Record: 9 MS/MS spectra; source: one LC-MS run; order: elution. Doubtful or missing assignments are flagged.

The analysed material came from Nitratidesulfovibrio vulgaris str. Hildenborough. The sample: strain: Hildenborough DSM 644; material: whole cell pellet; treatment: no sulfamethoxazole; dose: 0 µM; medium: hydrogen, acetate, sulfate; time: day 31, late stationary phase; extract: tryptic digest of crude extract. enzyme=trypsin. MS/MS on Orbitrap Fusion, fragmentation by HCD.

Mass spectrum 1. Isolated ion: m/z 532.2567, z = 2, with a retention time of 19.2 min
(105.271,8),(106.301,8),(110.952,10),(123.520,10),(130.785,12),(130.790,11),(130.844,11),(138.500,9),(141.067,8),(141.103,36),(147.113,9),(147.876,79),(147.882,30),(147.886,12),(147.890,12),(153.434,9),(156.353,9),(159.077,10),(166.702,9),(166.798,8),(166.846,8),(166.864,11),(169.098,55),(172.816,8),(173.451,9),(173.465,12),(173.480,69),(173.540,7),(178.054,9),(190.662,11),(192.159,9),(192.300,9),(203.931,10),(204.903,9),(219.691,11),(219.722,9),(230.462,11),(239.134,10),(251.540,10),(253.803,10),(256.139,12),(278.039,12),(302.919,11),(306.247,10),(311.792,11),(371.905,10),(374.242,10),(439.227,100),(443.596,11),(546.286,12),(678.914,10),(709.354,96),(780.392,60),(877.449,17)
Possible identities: {"ADPAYGN[Deamidated]GVAK": 0.95}
Annotation: 147.113 y1, 374.242 y4, 546.286 y6, 709.354 y7, 780.392 y8, 877.449 y9, 439.227 y9^2, 159.077 a2

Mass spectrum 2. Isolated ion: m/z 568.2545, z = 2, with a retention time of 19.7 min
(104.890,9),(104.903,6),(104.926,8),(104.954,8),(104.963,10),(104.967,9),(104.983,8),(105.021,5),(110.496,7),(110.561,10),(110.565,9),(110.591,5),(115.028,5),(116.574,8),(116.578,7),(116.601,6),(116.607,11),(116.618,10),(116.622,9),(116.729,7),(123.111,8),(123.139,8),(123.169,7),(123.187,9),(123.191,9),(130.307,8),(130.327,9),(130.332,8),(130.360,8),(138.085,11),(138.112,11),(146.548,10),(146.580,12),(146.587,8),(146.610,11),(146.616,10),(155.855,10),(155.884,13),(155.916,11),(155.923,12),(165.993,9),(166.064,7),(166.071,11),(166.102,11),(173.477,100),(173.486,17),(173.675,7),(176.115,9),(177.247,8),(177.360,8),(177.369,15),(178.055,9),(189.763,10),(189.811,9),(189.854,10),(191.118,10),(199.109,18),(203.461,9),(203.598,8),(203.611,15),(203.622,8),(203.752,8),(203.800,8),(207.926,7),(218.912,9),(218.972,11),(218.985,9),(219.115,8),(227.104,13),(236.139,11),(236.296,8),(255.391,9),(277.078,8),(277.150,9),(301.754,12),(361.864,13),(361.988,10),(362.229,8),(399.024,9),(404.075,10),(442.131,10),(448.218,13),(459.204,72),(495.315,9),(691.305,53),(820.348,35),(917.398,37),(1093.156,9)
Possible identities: {"FAPEGADSEGR": 0.75, "something else": 0.25}
Annotation: 448.218 y4, 691.305 y7, 820.348 y8, 917.398 y9, 459.204 y9^2, 219.115 b2, 191.118 a2

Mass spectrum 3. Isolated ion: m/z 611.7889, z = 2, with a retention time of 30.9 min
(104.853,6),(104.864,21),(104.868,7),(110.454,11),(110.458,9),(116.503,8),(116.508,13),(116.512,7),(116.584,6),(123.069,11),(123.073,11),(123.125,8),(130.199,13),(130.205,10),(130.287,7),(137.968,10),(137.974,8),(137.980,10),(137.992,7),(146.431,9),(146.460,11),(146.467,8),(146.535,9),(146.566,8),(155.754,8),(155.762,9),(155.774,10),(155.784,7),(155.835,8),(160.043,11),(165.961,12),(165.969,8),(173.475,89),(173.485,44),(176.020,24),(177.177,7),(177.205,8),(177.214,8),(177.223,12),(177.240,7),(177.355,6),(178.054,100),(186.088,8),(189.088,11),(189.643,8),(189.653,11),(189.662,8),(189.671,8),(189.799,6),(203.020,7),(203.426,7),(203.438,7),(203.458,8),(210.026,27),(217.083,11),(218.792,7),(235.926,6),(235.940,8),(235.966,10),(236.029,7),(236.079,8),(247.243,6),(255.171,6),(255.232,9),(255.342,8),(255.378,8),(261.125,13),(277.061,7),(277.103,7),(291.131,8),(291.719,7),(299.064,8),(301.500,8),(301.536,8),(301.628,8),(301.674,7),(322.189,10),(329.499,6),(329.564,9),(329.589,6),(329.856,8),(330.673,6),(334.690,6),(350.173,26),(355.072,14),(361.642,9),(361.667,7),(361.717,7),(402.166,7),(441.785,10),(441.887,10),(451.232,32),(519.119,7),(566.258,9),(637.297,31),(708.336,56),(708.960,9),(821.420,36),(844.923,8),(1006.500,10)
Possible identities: {"SEGQIAAN[Deamidated]EFR": 0.99}
Annotation: 322.189 y2, 451.232 y3, 566.258 y4, 637.297 y5, 708.336 y6, 821.420 y7, 1006.500 y9, 217.083 b2, 402.166 b4, 189.088 a2

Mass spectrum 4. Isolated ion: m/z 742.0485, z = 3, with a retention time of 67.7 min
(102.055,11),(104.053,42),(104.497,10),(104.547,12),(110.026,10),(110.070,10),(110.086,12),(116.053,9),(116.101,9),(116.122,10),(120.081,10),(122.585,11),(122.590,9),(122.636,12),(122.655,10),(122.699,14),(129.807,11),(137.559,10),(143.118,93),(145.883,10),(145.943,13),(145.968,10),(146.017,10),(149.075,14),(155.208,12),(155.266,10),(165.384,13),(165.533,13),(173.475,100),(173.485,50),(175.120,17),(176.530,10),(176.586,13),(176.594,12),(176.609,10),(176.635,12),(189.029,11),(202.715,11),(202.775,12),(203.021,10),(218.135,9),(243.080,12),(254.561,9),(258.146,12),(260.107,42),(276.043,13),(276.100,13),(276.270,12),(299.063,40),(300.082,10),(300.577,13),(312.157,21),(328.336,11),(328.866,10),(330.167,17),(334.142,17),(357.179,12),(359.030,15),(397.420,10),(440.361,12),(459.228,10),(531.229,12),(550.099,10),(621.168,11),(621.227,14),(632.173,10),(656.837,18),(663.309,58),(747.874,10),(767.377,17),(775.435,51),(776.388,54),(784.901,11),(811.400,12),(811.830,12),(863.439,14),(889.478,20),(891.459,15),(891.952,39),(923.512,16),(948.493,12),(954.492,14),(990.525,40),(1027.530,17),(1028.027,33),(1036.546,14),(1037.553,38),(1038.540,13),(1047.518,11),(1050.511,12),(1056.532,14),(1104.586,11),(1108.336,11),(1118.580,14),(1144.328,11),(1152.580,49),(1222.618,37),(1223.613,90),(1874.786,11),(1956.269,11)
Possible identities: {"LSEINVQQH[Carbamidomethyl]QTILGSQSER": 0.90}
Annotation: 175.120 y1, 663.309 y6, 776.388 y7, 889.478 y8, 990.525 y9, 1118.580 y10, 656.837 y11^2, 784.901 y13^2, 891.459 y15^2, 330.167 b3, 1047.518 y18-NH3^2, 312.157 b3-H2O, 102.055 imm(E), 110.070 imm(H)

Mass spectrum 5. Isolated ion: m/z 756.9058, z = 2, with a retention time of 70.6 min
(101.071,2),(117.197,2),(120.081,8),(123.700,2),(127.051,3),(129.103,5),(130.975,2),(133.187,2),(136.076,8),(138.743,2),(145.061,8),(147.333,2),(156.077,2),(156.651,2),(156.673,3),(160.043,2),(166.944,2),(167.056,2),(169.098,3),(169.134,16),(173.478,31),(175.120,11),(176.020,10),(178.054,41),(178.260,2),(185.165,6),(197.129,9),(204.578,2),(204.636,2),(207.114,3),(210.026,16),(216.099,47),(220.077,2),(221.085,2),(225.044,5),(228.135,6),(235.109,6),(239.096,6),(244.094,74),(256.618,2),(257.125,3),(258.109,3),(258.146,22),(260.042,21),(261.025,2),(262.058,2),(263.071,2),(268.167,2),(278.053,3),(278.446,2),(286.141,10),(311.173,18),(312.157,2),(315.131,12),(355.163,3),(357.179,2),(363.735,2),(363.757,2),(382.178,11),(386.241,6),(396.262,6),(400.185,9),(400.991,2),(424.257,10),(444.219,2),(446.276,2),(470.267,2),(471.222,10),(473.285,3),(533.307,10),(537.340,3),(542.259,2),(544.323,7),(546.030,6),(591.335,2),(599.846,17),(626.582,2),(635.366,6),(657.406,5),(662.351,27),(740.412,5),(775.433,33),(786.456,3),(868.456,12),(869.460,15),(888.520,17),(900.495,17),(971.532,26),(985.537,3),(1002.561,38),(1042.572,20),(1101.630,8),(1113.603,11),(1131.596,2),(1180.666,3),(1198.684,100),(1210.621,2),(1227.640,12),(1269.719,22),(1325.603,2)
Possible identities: {"[Carbamidomethyl]-DAAPVNLIESSAIR": 0.55, "D[Carbamidomethyl]AAPVNLIESSAIR": 0.10, "something else": 0.35}
Same sequence; the site is what is uncertain.
Annotation (top candidate): 175.120 y1, 446.276 y4, 533.307 y5, 662.351 y6, 775.433 y7, 888.520 y8, 1002.561 y9, 1101.630 y10, 1198.684 y11, 599.846 y11^2, 1269.719 y12, 635.366 y12^2, 244.094 b2, 315.131 b3, 985.537 y9-NH3, 1180.666 y11-H2O, 591.335 y11-NH3^2, 145.061 a1, 216.099 a2, 169.098 internal AP, 169.134 internal PV-CO, 197.129 internal PV, 228.135 internal NL, 268.167 internal APV, 311.173 internal PVN, 424.257 internal PVNL, 537.340 internal PVNLI

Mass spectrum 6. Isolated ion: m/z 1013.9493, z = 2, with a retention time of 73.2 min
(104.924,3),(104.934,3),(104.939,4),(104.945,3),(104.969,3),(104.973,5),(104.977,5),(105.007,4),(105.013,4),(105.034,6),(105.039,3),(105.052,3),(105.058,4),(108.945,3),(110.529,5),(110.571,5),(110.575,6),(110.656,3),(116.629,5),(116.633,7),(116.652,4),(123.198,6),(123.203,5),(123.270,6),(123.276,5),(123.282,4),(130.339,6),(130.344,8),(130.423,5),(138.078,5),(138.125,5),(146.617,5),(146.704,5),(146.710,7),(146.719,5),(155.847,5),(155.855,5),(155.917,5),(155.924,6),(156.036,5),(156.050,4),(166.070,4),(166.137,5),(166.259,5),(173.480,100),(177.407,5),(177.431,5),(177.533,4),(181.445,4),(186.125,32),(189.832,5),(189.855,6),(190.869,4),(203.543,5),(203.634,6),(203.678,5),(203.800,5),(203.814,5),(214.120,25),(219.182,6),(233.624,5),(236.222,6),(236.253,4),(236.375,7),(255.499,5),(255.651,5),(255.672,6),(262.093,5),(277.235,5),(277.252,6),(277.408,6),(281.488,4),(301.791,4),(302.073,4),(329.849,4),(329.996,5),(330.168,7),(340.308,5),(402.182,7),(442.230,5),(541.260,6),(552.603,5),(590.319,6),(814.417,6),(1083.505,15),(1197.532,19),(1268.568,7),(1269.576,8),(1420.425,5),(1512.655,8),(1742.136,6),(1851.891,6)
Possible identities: {"NVMGLEDAN[Deamidated]SEEFNELSK": 0.20, "NVMGLEDANSEEFN[Deamidated]ELSK": 0.20, "something else": 0.60}
Same sequence; the site is what is uncertain.
Annotation (top candidate): 590.319 y5, 1197.532 y10, 1268.568 y11, 214.120 b2, 402.182 b4, 186.125 a2, 1269.576 y11 isotope

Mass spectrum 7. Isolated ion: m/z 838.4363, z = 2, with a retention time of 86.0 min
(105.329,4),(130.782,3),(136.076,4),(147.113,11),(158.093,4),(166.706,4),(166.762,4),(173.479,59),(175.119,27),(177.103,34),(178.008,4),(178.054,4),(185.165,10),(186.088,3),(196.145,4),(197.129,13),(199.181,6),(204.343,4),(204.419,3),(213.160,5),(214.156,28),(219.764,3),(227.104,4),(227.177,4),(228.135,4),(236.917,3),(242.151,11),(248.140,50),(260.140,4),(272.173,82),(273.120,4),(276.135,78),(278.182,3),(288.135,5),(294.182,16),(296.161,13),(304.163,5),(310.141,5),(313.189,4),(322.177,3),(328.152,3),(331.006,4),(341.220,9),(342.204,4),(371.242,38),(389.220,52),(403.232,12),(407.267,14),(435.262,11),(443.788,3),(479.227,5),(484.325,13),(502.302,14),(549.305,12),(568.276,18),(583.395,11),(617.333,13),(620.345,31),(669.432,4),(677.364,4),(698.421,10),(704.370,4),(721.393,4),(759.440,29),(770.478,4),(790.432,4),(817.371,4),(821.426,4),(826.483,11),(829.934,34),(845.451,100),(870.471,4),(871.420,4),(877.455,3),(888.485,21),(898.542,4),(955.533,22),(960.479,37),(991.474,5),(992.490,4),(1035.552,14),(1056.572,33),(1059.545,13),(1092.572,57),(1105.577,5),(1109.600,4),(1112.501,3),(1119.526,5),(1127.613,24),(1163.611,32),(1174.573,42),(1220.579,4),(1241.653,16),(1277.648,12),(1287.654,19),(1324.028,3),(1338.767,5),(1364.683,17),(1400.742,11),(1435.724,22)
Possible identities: {"[Carbamidomethyl]-FALIDVDPATGSVTGR": 0.75, "something else": 0.25}
Annotation: 175.119 y1, 677.364 y7, 845.451 y9, 960.479 y10, 1059.545 y11, 1174.573 y12, 1287.654 y13, 1400.742 y14, 276.135 b2, 389.220 b3, 502.302 b4, 617.333 b5, 158.093 y1-NH3, 177.103 a1, 248.140 a2, 342.204 internal LID

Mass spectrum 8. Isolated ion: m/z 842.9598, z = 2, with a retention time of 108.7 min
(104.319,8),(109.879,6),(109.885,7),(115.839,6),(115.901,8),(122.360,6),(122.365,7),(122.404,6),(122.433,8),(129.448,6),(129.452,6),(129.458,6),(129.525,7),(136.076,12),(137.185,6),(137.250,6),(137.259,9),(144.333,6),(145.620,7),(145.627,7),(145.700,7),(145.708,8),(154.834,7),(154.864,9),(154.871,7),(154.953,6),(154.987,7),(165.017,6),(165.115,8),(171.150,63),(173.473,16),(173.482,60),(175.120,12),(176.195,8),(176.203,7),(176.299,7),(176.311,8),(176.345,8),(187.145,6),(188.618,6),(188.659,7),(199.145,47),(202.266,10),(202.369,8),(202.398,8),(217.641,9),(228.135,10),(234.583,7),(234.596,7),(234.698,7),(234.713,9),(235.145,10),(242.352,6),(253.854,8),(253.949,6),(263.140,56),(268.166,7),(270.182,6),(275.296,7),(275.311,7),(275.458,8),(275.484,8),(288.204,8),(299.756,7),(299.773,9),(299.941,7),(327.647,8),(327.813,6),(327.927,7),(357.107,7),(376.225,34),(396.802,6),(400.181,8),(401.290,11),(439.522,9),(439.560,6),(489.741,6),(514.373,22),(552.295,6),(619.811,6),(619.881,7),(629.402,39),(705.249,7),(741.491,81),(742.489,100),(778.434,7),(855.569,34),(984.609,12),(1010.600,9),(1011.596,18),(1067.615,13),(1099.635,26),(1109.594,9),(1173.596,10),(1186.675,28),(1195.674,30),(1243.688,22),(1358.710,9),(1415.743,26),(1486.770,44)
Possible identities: {"VVAGN[Deamidated]GSDEIIDLLIR": 0.99}
Annotation: 175.120 y1, 288.204 y2, 401.290 y3, 514.373 y4, 629.402 y5, 742.489 y6, 855.569 y7, 984.609 y8, 1099.635 y9, 1186.675 y10, 1243.688 y11, 1358.710 y12, 1415.743 y13, 1486.770 y14, 199.145 b2, 270.182 b3, 171.150 a2, 228.135 internal VAG

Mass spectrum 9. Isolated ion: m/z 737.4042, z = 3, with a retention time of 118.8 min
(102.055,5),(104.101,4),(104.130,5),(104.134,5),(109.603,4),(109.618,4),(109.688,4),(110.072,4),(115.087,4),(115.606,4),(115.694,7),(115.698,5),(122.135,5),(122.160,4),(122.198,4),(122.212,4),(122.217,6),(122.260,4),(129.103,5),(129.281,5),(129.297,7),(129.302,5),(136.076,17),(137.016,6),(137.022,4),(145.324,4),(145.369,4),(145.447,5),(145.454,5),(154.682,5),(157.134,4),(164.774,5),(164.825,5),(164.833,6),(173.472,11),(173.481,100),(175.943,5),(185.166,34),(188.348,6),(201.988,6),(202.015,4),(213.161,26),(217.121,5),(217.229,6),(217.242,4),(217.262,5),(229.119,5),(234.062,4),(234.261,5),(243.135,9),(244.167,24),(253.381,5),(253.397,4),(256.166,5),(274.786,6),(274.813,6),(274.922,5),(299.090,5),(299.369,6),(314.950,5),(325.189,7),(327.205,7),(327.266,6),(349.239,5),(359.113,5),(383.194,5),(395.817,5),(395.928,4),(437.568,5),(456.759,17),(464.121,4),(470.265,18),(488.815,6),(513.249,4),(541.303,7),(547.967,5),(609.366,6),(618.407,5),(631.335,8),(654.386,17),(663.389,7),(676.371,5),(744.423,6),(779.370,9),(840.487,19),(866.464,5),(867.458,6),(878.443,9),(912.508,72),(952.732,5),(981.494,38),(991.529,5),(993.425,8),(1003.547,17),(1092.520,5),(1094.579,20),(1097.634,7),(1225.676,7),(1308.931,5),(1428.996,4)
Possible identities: {"[Carbamidomethyl]-IPLEVEGADILYSVIAPEPK": 0.65, "something else": 0.35}
Annotation: 244.167 y2, 470.265 y4, 541.303 y5, 654.386 y6, 840.487 y8, 1003.547 y9, 609.366 b5, 866.464 b8, 981.494 b9, 1094.579 b10, 129.103 y1-H2O, 102.055 imm(E), 136.076 imm(Y)